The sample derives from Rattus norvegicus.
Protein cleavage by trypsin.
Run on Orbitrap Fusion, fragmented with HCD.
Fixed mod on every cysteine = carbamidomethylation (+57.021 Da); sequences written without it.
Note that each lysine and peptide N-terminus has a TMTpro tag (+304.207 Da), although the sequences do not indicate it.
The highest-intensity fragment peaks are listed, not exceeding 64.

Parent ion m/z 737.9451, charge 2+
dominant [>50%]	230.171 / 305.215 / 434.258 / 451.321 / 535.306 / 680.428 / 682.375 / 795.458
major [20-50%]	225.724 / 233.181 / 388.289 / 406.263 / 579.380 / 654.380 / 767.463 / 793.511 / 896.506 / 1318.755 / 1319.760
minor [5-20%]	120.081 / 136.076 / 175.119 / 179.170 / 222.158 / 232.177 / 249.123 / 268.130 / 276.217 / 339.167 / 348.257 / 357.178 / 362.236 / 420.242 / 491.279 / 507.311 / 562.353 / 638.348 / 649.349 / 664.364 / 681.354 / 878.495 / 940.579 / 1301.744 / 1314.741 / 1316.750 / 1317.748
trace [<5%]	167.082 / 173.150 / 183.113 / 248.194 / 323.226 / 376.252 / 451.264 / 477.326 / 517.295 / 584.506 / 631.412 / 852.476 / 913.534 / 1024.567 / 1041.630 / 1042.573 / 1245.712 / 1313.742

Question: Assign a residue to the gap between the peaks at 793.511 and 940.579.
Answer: With a residue mass of 147.068, phenylalanine (F) matches the gap of 147.068.

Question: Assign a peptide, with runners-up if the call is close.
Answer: ETFLTQK - 0.99

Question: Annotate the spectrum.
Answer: 120.081 = imm(F); 249.123 = TF internal; 305.215 = cleaved tag; 406.263 = a1; 434.258 = b1; 451.321 = y1; 507.311 = a2; 517.295 = b2-18; 535.306 = b2; 562.353 = y2-17; 579.380 = y2; 654.380 = a3; 664.364 = b3-18; 680.428 = y3; 682.375 = b3; 767.463 = a4; 793.511 = y4; 795.458 = b4; 878.495 = b5-18; 896.506 = b5; 940.579 = y5; 1024.567 = b6; 1041.630 = y6

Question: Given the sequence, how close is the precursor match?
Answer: The theoretical m/z is 737.9417, which gives an error of +4.6 ppm.

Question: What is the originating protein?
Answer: Nuclear pore complex protein Nup98-Nup96 (Nup98, P49793), residues 1601 to 1607.

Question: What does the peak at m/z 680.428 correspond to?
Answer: The ion observed at m/z 680.428 is y3. It represents the last 3 residues (TQK), charge 1+.